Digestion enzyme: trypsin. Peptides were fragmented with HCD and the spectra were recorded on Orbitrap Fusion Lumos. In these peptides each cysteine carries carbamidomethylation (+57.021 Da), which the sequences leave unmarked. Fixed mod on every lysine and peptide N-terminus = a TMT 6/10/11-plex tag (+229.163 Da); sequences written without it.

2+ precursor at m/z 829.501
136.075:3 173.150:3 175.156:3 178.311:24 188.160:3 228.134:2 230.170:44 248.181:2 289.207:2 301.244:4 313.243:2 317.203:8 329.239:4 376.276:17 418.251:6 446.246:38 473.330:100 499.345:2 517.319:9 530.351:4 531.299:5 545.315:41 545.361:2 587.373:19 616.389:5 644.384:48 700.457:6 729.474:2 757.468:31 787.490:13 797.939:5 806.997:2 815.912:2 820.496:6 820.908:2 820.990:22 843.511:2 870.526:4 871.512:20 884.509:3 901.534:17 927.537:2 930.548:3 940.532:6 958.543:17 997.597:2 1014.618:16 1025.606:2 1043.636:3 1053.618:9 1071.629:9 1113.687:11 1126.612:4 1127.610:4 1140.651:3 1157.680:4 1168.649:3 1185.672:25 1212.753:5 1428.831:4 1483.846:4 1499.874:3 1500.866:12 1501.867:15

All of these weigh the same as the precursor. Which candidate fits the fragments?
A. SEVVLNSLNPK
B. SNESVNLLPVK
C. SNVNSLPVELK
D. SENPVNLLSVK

Chosen: A (SEVVLNSLNPK).

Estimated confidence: 99%
Peak assignments: [(473.330, "y_2"), (644.384, "b_4"), (230.170, "cleaved tag"), (545.315, "b_3"), (446.246, "b_2"), (757.468, "b_5"), (1185.672, "b_9"), (820.990, "precursor-NH3(2+)"), (871.512, "b_6"), (587.373, "y_3"), (376.276, "y_1"), (901.534, "y_6"), (958.543, "b_7"), (1014.618, "y_7"), (787.490, "y_5"), (1113.687, "y_8"), (517.319, "a_3"), (1071.629, "b_8"), (1053.618, "b_8-H2O"), (317.203, "b_1"), (418.251, "a_2"), (820.496, "precursor-H2O(2+)"), (700.457, "y_4"), (940.532, "b_7-H2O"), (1212.753, "y_9"), (616.389, "a_4"), (1157.680, "a_9"), (930.548, "a_7"), (1043.636, "a_8"), (1168.649, "b_9-NH3"), (884.509, "y_6-NH3"), (729.474, "a_5"), (997.597, "y_7-NH3"), (289.207, "a_1"), (843.511, "a_6"), (228.134, "internal LN")]